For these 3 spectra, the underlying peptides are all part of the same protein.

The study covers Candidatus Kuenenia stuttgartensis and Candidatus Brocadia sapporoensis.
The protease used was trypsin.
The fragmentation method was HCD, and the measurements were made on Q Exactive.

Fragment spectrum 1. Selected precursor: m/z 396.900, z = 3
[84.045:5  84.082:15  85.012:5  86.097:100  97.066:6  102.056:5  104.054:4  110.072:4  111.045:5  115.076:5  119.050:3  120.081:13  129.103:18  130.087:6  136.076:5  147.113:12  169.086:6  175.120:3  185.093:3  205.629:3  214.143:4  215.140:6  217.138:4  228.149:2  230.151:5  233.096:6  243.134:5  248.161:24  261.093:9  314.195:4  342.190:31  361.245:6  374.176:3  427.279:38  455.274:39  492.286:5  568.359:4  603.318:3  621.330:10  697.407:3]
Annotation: 147.113 y1, 248.161 y2, 361.245 y3, 492.286 y4, 621.330 y5, 228.149 b2, 342.190 b3, 455.274 b4, 568.359 b5, 697.407 b6, 129.103 y1-H2O, 130.087 y1-NH3, 230.151 y2-H2O, 603.318 y5-H2O, 314.195 a3, 427.279 a4, 215.140 int IT, 233.096 int EM-CO, 243.134 int LE, 261.093 int EM, 374.176 int LEM, 84.045 immonium E-H2O, 84.082 immonium K-NH3, 86.097 immonium L/I, 102.056 immonium E, 104.054 immonium M
Possible peptides:
#1 RANILEMITK	very strong, 99%

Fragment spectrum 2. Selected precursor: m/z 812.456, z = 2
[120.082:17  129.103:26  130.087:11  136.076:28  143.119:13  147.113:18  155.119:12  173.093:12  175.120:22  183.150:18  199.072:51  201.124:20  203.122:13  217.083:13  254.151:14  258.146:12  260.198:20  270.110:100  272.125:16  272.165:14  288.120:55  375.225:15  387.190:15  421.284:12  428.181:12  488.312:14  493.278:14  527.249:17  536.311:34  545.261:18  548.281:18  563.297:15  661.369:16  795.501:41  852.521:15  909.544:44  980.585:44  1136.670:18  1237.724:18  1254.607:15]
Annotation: 147.113 y1, 260.198 y2, 375.225 y3, 488.312 y4, 795.501 y7, 852.521 y8, 909.544 y9, 980.585 y10, 1136.670 y12, 1237.724 y13, 217.083 b2, 288.120 b3, 387.190 b4, 545.261 b6, 129.103 y1-H2O, 130.087 y1-NH3, 199.072 b2-H2O, 270.110 b3-H2O, 527.249 b6-H2O, 173.093 int TA, 201.124 int VT, 258.146 int VTG, 421.284 int PPLI, 536.311 int PPLID
Possible peptides:
#1 DTAVTGVAGGPPLIDIK	very strong, 99%

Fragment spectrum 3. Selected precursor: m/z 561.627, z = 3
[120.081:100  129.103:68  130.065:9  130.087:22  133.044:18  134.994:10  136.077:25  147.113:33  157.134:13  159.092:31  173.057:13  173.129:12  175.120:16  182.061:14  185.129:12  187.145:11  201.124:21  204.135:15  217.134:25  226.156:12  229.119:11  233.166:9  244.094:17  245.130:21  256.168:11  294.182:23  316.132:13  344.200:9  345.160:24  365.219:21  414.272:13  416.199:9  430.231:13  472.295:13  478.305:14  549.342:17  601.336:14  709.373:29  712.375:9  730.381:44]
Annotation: 147.113 y1, 294.182 y2, 365.219 y3, 478.305 y4, 549.342 y5, 709.373 y6, 226.156 b2, 472.295 b4, 601.336 b5, 730.381 b6, 129.103 y1-H2O, 130.087 y1-NH3, 712.375 b6-H2O, 157.134 int AL-CO, 185.129 int AL, 201.124 int VE-CO, 217.134 int PF-CO, 229.119 int VE, 245.130 int PF, 256.168 int ALA, 344.200 int PFV, 345.160 int C(cam)AL, 416.199 int C(cam)ALA, 120.081 immonium F, 133.044 immonium C(cam)
Possible peptides:
#1 KPFVEEPFC(cam)ALAFK	very strong, 99%

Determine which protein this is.
Elongation factor G (fusA, Q1Q141, Kuenenia stuttgartiensis).

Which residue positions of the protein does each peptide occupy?
KPFVEEPFCALAFK (300-313), DTAVTGVAGGPPLIDIK (545-561), RANILEMITK (625-634).

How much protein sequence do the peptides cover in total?
covered=41; length=685 residues; coverage=6%